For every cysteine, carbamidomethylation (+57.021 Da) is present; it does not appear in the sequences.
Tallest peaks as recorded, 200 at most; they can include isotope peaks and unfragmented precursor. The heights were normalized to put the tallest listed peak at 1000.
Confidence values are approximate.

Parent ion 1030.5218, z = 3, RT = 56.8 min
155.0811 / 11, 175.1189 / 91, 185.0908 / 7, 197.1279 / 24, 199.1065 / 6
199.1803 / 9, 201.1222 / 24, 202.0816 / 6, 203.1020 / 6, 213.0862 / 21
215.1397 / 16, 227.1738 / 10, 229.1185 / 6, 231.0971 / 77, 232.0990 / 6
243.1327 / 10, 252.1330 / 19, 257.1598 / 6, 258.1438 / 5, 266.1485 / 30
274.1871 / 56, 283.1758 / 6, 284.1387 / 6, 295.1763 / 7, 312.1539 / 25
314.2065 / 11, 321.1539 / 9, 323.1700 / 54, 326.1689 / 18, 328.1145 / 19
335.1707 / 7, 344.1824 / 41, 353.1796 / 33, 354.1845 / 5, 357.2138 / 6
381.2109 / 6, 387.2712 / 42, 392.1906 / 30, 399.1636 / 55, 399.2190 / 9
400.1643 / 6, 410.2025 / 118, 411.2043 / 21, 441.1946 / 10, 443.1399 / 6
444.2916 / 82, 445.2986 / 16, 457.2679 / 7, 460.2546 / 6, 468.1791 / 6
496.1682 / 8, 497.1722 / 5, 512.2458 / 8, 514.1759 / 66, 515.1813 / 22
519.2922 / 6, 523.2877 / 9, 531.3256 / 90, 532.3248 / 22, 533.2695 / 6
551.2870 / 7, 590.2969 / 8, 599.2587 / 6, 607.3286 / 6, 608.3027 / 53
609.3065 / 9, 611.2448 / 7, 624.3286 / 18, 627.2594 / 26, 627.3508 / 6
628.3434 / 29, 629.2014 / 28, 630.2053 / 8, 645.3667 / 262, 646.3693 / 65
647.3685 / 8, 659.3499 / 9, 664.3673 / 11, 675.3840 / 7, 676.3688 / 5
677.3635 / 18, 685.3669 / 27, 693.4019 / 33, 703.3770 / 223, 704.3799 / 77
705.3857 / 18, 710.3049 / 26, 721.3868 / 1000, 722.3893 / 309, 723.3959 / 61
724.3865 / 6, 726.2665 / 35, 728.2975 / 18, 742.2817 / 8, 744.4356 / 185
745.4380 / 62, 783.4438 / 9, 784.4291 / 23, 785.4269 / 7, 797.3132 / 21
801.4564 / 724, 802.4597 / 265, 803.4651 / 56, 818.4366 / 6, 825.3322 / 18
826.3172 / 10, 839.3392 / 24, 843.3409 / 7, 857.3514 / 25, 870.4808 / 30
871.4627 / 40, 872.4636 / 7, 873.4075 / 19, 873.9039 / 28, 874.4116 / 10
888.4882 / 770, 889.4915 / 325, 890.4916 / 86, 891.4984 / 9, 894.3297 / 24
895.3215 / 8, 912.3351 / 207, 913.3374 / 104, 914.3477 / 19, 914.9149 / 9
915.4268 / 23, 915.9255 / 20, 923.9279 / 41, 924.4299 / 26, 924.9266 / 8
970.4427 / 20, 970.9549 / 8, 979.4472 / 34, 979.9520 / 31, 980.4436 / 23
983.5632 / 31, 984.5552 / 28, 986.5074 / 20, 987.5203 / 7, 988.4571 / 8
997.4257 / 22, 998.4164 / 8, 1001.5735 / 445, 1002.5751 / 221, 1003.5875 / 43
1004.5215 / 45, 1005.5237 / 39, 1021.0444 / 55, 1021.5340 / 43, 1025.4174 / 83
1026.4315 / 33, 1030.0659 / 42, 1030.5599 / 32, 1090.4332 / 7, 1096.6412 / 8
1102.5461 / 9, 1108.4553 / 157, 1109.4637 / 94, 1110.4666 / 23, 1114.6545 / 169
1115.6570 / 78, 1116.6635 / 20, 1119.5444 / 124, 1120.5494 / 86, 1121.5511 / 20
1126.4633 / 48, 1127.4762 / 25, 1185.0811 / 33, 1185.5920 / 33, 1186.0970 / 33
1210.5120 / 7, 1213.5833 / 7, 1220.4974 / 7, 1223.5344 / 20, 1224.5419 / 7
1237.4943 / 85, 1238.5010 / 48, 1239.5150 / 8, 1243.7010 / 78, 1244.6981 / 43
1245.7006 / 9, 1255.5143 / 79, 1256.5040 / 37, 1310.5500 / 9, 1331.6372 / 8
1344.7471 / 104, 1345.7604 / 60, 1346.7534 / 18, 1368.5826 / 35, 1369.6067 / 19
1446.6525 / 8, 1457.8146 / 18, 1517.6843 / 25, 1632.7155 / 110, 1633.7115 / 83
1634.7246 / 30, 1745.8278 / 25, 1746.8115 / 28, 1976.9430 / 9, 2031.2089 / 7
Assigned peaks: y1 +R = 175.12, y2 +V = 274.19, y3 +L = 387.27, y4 +G = 444.29, y5 +S = 531.33, y6 +N = 645.37, y7 +V = 744.44, y8 +G = 801.46, y9 +S = 888.49, y10 +L = 1001.57, y11 +I = 1114.65, y12 +E = 1243.70, y13 +T = 1344.75, y22²⁺ = 1185.08, b2 +GP = 155.08, b3 +P = 252.13, b4 +A = 323.17, b5 +S = 410.20, b7 +PT = 608.30, b8 +L = 721.39, b9 +P = 818.44, b10 +W = 1004.52, b11 +D = 1119.54, b14 +PDD = 1446.65, b15 +A = 1517.68, b16 +D = 1632.72, y2-NH3 = 257.16, y6-H2O = 627.35, y6-NH3 = 628.34, y8-H2O = 783.44, y8-NH3 = 784.43, y9-H2O = 870.48, y9-NH3 = 871.46, y10-H2O = 983.56, y11-H2O = 1096.64, y13-NH3²⁺ = 664.37, b5-H2O = 392.19, b7-H2O = 590.30, b8-H2O = 703.38, b10-H2O = 986.51, a4 = 295.18, int SP = 185.09, int TL-H2O = 197.13, int PT = 199.11, int IL-CO = 199.18, int LS = 201.12, int NS = 202.08, int TE-CO = 203.10, int DP = 213.09, int TL = 215.14, int IL = 227.17, int DI = 229.12, int TE = 231.10, int EI = 243.13, int LSG = 258.14, int PPA = 266.15, int PW = 284.14, int ILS = 314.21, int ITE-H2O = 326.17, int DPD = 328.11, int ITE = 344.18, int PPAS = 353.18, int LSGV = 357.21, int PWD = 399.16, int DPDD = 443.14, int ITEI = 457.27, int LPWD = 512.25, int PDDAD = 514.18, int PWDPD = 611.24, int PDDADI = 627.26, int PWDPDD = 726.27, int TE isotope = 232.10, int PPAS isotope = 354.18, int PWD isotope = 400.16, b5 isotope = 411.20, y4 isotope = 445.30, int PDDAD isotope = 515.18, y5 isotope = 532.32, b7 isotope = 609.31, y6 isotope = 646.37, y6 2nd isotope = 647.37, b8-H2O isotope = 704.38, b8-H2O 2nd isotope = 705.39, b8 isotope = 722.39, b8 2nd isotope = 723.40, y7 isotope = 745.44, y8-NH3 isotope = 785.43, y8 isotope = 802.46, y8 2nd isotope = 803.47, y9-NH3 isotope = 872.46, y9 isotope = 889.49, y9 2nd isotope = 890.49, y9 3rd isotope = 891.50, y10 isotope = 1002.58, b10 isotope = 1005.52, y11 isotope = 1115.66, y11 2nd isotope = 1116.66, b11 isotope = 1120.55, b11 2nd isotope = 1121.55, y22²⁺ isotope = 1185.59, y22²⁺ 2nd isotope = 1186.10, y12 isotope = 1244.70, y12 2nd isotope = 1245.70, y13 isotope = 1345.76, y13 2nd isotope = 1346.75, b16 isotope = 1633.71, b16 2nd isotope = 1634.72
First choice: GPPASPTLPWDPDDADITEILSGVNSGLVR
Certainty: 99%
PTMs: none | Elemental formula: C136H213N35O47 | Calculated monoisotopic mass: 3088.5353 Da | Source protein: Testis-specific serine kinase substrate (TSKS, Q9UJT2) | Location: 113-142

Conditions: The sample was taken from Homo sapiens. For these spectra the fragmentation method was HCD.